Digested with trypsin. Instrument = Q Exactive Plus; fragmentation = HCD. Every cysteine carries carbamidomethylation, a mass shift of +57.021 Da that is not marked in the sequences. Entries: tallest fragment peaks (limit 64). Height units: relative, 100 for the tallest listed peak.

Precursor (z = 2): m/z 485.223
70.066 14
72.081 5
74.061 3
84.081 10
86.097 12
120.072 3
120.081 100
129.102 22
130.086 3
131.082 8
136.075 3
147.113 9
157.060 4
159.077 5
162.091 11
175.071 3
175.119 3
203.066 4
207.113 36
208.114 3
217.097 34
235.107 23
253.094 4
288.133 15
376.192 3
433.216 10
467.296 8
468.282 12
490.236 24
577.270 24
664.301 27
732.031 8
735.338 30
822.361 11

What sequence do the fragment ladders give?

Given a precursor m/z of 485.223 and a charge of 2+, the neutral mass equals 968.431 Da.

Reading the y ions from the C-terminus, with water plus a proton (19.018) as the start:
y1 175.119: +156.101 = R
y(n) 376.192: +201.073 = a gap that fits N + S (order open)
y(n) 433.216: +57.024 = G
y(n) 490.236: +57.020 = G
y(n) 577.270: +87.034 = S
y(n) 664.301: +87.031 = S
y(n) 735.338: +71.037 = A
y(n) 822.361: +87.023 = S
Last y ion to MH+: 147.08 = F

So far the sequence reads FSASSGG<201.073>R, with masses in place of the unread parts.

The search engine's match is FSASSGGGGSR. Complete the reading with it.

201.073 Da is GGS, whose residues add up to 201.075.
Its calculated mass is 968.431 Da, and the precursor gives 968.431.

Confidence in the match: near certain
Annotated peaks:
120.08  imm(F)
207.11  a2
217.10  b2-H2O
735.34  y9
664.30  y8
490.24  y6
577.27  y7
235.11  b2
288.13  b3-H2O
822.36  y10
433.22  y5
131.08  SA-CO internal
159.08  SA internal
157.06  SS-H2O internal
376.19  y4
175.07  SS internal
175.12  y1